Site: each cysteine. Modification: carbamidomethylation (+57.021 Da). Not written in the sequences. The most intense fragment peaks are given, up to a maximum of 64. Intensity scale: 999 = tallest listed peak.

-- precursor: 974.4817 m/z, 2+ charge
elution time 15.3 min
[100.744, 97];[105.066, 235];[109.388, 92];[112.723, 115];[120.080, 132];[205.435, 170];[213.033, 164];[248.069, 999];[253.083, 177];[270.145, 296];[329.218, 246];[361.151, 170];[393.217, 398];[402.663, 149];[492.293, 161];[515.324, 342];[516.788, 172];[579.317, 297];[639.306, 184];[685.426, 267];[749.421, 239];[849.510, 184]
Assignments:
mz,ion
120.08,immonium F
248.07,b2
329.22,y3-64
361.15,b3
393.22,y3
492.29,y4
579.32,y5
685.43,y7-64
749.42,y7
ID: SCLTGFLQEYGLSVM(ox)VK [strong]
Theoretical neutral mass: 1946.9482 Da
Precursor error: +0.3 ppm
Explained intensity: 55%
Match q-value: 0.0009
Neutral mass: 1946.949 Da

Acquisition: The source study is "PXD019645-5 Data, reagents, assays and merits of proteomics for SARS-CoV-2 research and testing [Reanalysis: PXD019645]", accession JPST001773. The digest was prepared with trypsin. Spectra from Orbitrap Fusion Lumos.